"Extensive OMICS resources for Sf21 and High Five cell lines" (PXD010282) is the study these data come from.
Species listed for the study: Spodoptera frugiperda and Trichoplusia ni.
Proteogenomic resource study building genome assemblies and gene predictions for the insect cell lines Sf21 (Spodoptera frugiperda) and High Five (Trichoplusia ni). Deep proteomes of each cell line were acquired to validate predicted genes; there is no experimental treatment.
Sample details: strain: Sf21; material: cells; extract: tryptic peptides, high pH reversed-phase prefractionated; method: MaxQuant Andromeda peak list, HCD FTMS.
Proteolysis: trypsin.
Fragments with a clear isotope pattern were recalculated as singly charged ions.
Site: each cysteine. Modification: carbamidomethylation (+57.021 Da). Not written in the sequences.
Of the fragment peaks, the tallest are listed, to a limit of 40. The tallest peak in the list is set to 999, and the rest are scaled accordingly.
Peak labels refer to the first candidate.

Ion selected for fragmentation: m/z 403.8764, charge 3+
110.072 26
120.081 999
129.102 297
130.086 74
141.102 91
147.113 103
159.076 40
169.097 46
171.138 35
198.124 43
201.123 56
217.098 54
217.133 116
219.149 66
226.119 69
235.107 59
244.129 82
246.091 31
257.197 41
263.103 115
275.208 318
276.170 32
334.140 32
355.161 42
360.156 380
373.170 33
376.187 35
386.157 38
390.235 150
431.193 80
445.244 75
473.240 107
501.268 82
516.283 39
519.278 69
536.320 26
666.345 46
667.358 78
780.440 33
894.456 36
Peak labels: 147.113 y1; 275.208 y2; 334.140 b3; 431.193 b4; 129.102 y1-H2O; 130.086 y1-NH3; 257.197 y2-H2O; 120.081 imm. F
Matches:
  FEGPVEEFKK, highly likely
Formula: C57H84N12O17; Precursor mass error: -0.3 ppm; Intensity explained: 47%; Cleavages seen: 4 of 9; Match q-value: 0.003; From protein: Uncharacterized protein LOC113495265 isoform X1 (LOC113495265, A0A7E5VN16); Organism: Trichoplusia ni; Order not fixed by the main ion series: F1-G3, V5-F8